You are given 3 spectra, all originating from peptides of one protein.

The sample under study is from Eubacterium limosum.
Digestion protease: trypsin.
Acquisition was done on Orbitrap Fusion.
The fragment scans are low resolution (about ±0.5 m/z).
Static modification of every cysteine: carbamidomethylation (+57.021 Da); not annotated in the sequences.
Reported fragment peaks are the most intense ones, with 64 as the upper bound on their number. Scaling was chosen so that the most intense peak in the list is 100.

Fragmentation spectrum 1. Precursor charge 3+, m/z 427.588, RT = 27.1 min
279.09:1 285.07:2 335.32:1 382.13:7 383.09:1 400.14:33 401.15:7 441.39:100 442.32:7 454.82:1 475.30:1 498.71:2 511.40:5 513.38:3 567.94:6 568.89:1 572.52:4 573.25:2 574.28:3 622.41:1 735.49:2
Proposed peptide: HFDLRPAAIIK, almost certain, 99%
Interpreted peaks:
279.09 1 unknown
285.07 2 unknown
335.32 1 unknown
382.13 7 unknown
383.09 1 unknown
400.14 33 b3
401.15 7 b3 13C
441.39 100 y8 2+
442.32 7 unknown
454.82 1 unknown
475.30 1 unknown
498.71 2 unknown
511.40 5 b9 2+
513.38 3 b4
567.94 6 b10 2+
568.89 1 unknown
572.52 4 y10 2+
573.25 2 unknown
574.28 3 unknown
622.41 1 unknown
735.49 2 unknown

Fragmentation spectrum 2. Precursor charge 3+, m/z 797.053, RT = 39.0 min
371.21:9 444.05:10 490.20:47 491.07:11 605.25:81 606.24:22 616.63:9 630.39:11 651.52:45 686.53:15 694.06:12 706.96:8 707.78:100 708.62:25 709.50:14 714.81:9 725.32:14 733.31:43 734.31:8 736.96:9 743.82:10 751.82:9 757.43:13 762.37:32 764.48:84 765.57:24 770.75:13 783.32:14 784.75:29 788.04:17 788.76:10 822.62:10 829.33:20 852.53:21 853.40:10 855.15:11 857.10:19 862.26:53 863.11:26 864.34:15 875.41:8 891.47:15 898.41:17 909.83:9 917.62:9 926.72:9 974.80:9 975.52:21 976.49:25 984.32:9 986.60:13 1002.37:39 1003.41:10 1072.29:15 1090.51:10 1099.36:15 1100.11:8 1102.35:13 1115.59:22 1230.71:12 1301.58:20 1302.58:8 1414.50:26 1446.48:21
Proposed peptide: ICDQISDAVLDAIIEQDPM[Oxidation]AR, almost certain, 99%
Interpreted peaks:
371.21 9 unknown
444.05 10 unknown
490.20 47 y4
491.07 11 y4 13C
605.25 81 y5
606.24 22 y5 13C
616.63 9 unknown
630.39 11 b5
651.52 45 b12 2+
686.53 15 unknown
694.06 12 unknown
706.96 8 unknown
707.78 100 b13 2+
708.62 25 unknown
709.50 14 unknown
714.81 9 unknown
725.32 14 unknown
733.31 43 y6
734.31 8 y6 13C
736.96 9 unknown
743.82 10 y13 2+
751.82 9 unknown
757.43 13 unknown
762.37 32 unknown
764.48 84 b14 2+
765.57 24 unknown
770.75 13 unknown
783.32 14 unknown
784.75 29 unknown
788.04 17 unknown
788.76 10 unknown
822.62 10 unknown
829.33 20 unknown
852.53 21 unknown
853.40 10 unknown
855.15 11 unknown
857.10 19 unknown
862.26 53 y7
863.11 26 y7 13C
864.34 15 unknown
875.41 8 a8
891.47 15 unknown
898.41 17 unknown
909.83 9 unknown
917.62 9 unknown
926.72 9 unknown
974.80 9 unknown
975.52 21 y8
976.49 25 unknown
984.32 9 unknown
986.60 13 unknown
1002.37 39 b9
1003.41 10 b9 13C
1072.29 15 unknown
1090.51 10 unknown
1099.36 15 unknown
1100.11 8 unknown
1102.35 13 unknown
1115.59 22 b10
1230.71 12 b11
1301.58 20 b12
1302.58 8 b12 13C
1414.50 26 b13
1446.48 21 unknown

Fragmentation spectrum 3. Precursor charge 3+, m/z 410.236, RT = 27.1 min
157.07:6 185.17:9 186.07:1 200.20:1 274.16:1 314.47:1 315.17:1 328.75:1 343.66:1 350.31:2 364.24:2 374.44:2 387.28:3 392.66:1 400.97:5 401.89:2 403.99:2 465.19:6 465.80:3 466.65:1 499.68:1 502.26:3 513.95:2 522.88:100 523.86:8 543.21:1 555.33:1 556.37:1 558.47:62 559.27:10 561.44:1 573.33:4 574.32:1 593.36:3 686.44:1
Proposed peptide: IADDKIADLVR, almost certain, 99%
Interpreted peaks:
157.07 6 unknown
185.17 9 b2
186.07 1 unknown
200.20 1 unknown
274.16 1 unknown
314.47 1 unknown
315.17 1 unknown
328.75 1 unknown
343.66 1 unknown
350.31 2 unknown
364.24 2 unknown
374.44 2 unknown
387.28 3 y3
392.66 1 unknown
400.97 5 unknown
401.89 2 unknown
403.99 2 unknown
465.19 6 y8 2+
465.80 3 unknown
466.65 1 unknown
499.68 1 unknown
502.26 3 y4
513.95 2 y9-H2O 2+
522.88 100 y9 2+
523.86 8 unknown
543.21 1 unknown
555.33 1 unknown
556.37 1 unknown
558.47 62 y10 2+
559.27 10 unknown
561.44 1 unknown
573.33 4 y5
574.32 1 y5 13C
593.36 3 unknown
686.44 1 y6

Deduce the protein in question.
S-adenosylmethionine synthase (metK, A0AAC9QVN8).

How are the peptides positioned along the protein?
ICDQISDAVLDAIIEQDPMAR (19-39), IADDKIADLVR (331-341), HFDLRPAAIIK (343-353).

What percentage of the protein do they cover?
Covered residues: 43/393 (11%).